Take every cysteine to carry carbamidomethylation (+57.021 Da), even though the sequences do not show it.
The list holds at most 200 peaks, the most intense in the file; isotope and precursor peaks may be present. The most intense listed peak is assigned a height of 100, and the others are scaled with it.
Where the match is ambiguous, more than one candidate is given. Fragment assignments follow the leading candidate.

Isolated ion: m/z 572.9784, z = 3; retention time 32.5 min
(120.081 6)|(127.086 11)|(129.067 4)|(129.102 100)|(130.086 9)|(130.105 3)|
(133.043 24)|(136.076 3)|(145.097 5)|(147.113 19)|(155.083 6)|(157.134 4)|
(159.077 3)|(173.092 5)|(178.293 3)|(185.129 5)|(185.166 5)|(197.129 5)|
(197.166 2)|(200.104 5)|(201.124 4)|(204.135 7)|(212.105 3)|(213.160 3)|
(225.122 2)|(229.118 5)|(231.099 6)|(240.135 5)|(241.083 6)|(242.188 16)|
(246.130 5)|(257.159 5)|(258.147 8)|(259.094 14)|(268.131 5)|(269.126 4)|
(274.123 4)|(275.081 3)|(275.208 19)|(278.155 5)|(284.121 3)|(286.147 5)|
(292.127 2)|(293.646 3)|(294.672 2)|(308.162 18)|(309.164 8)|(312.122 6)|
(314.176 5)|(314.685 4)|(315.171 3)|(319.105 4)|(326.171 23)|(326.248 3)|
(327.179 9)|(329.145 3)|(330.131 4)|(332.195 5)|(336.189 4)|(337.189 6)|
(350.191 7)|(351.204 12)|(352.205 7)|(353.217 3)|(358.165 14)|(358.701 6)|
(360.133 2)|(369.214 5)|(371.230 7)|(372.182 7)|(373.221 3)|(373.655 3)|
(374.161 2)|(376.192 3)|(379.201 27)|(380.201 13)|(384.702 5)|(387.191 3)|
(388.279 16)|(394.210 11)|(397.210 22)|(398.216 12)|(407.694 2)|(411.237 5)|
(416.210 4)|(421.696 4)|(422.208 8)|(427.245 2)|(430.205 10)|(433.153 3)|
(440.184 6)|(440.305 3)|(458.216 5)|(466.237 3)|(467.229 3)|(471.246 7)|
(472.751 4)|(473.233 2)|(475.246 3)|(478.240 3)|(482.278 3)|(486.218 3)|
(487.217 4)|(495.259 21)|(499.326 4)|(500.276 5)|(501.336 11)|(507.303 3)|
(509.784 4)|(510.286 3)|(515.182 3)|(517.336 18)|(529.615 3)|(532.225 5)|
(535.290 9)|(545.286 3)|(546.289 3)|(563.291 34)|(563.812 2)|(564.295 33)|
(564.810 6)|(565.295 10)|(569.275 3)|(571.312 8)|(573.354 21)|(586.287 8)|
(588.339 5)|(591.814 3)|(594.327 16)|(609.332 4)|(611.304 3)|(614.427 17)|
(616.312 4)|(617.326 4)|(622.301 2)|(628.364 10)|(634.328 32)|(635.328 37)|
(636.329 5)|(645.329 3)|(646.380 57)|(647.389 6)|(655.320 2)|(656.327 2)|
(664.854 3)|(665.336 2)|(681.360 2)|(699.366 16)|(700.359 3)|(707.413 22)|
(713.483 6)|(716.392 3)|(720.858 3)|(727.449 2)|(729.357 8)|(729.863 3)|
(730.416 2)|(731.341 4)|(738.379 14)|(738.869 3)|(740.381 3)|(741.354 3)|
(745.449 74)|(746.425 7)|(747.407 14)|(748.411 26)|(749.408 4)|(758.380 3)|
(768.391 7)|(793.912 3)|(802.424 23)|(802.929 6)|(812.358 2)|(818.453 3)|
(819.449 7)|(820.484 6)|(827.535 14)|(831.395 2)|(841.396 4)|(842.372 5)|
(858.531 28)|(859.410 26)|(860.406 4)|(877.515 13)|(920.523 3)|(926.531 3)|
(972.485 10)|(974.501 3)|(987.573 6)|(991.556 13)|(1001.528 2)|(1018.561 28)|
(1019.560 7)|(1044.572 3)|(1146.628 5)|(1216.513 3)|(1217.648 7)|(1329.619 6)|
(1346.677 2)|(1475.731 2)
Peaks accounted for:
* 129.102 = y1-H2O
* 130.086 = y1-NH3
* 130.105 = y1-H2O 13C
* 133.043 = immonium C(cam)
* 147.113 = y1
* 242.188 = b2
* 275.208 = y2
* 312.122 = internal-EEA-H2O
* 314.685 = y5-H2O(2+)
* 329.145 = internal-EAQ
* 330.131 = internal-EEA
* 350.191 = b6(2+)
* 353.217 = b3-H2O
* 358.165 = internal-VEE
* 360.133 = internal-AQC
* 371.230 = b3
* 373.221 = y6(2+)
* 387.191 = internal-KEE
* 421.696 = b7-NH3(2+)
* 430.205 = b7(2+)
* 471.246 = internal-LVEE
* 478.240 = b8-NH3(2+)
* 499.326 = y4-H2O
* 500.276 = b4
* 509.784 = y8(2+)
* 510.286 = y8(2+) 13C
* 517.336 = y4
* 564.810 = y9-H2O(2+)
* 571.312 = b5
* 609.332 = y10(2+)
* 628.364 = y5-H2O
* 646.380 = y5
* 647.389 = y5 13C
* 664.854 = y11-H2O(2+)
* 665.336 = b11(2+)
* 681.360 = b6-H2O
* 699.366 = b6
* 727.449 = y6-H2O
* 738.379 = y12(2+)
* 745.449 = y6
* 793.912 = y13-NH3(2+)
* 802.424 = y13(2+)
* 802.929 = y13(2+) 13C
* 841.396 = b7-H2O
* 842.372 = b7-NH3
* 858.531 = y7
* 859.410 = b7
* 860.406 = b7 13C
* 972.485 = b8
* 1001.528 = y8-NH3
* 1018.561 = y8
* 1019.560 = y8 13C
* 1146.628 = y9
* 1217.648 = y10
* 1329.619 = b11
* 1475.731 = y12
Suggested sequence: IKEEAQCLVEELKK
Posterior probability: 0.99
Modified residues: only the fixed ones
Elemental formula: C74H129N19O25S
Calculated mass: 1715.9128 Da
Share of listed intensity explained: 40%
Bond coverage: 13 of 13
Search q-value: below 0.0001
Residues the ladder does not order: none

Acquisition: The sample analysed here came from Mus musculus. The study asks how amino acids regulate ammonia removal and shows that SIRT4 removes lysine carbamylation from ornithine transcarbamylase (OTC K307) to inactivate it. These two runs are carbamyl-lysine-enriched peptide analyses of mouse liver, used to screen for carbamylated proteins. Proteolysis: trypsin. Instrument: Orbitrap Fusion Lumos, HCD.